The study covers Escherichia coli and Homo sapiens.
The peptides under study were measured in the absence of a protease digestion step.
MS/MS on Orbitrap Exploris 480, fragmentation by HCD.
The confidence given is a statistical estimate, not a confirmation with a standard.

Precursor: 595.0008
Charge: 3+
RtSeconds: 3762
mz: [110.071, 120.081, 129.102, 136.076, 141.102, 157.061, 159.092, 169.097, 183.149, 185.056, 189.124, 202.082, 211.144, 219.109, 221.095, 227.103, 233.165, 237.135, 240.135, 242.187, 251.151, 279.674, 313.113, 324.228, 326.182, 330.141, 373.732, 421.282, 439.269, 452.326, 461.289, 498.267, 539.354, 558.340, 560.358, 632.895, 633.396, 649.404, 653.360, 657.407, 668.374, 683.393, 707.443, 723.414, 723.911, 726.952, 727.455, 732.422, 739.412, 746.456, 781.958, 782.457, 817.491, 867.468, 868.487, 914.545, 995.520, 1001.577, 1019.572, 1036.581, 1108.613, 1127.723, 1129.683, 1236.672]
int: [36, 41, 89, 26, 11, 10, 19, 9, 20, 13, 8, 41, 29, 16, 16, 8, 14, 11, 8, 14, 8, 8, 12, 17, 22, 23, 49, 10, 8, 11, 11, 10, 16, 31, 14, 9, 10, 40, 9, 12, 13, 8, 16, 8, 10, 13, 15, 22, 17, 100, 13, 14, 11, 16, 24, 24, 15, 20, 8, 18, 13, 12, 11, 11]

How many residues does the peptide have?
16 residues.

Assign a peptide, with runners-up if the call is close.
  APTRELAQQIQKVVMA (99%)

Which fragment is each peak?
a2 = 141.102, b2 = 169.097, y2 = 221.095, b6-NH3²⁺ = 326.182, b9²⁺ = 498.267, b6 = 668.374, b13-H2O²⁺ = 723.414, b13-NH3²⁺ = 723.911, b13²⁺ = 732.422, b7 = 739.412, b14²⁺ = 781.958, b14²⁺ 13C = 782.457, b8 = 867.468, b9 = 995.520, b10 = 1108.613, b11 = 1236.672

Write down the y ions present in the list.
y2.

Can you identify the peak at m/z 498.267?
mz=498.267; ion=b9²⁺; description=the first 9 residues (APTRELAQQ), charge 2+